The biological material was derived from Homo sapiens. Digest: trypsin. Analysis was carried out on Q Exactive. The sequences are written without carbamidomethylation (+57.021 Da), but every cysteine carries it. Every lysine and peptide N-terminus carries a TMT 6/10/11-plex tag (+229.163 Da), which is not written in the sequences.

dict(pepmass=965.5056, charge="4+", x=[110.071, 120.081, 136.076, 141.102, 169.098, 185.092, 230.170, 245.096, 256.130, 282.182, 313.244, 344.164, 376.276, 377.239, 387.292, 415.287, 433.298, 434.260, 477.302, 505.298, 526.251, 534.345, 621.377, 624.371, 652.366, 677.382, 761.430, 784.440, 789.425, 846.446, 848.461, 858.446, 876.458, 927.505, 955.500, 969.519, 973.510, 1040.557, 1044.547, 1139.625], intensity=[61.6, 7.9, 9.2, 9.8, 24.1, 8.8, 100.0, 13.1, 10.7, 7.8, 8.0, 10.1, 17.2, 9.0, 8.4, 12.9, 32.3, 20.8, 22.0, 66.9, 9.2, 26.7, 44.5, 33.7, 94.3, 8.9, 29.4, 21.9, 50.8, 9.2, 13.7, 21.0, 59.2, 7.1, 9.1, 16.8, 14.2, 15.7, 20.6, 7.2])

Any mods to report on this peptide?
Yes, it bears oxidation on M19.

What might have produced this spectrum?
FGAFHSPALEDADFDGKPM[Oxidation]VLVAGQYSTGK
Confidence in the match: 0.99

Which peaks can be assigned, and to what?
immonium H (110.071), immonium F (120.081), immonium Y (136.076), internal PA-CO (141.102), internal PA (169.098), internal SP (185.092), tag ion (230.170), internal PM[Oxidation] (245.096), internal SPA (256.130), internal PAL (282.182), internal PM[Oxidation]V (344.164), y1 (376.276), b1 (377.239), y2-H2O (415.287), y2 (433.298), b2 (434.260), a3 (477.302), b3 (505.298), internal PALED (526.251), y3 (534.345), y4 (621.377), a4 (624.371), b4 (652.366), internal FDGK (677.382), a5 (761.430), y5 (784.440), b5 (789.425), a6 (848.461), y20+++ (858.446), b6 (876.458), b7-H2O (955.500), y7 (969.519), b7 (973.510), y8 (1040.557), b8 (1044.547), y9 (1139.625)

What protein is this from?
EH domain-containing protein 2 (EHD2, Q9NZN4), residues 42 to 71.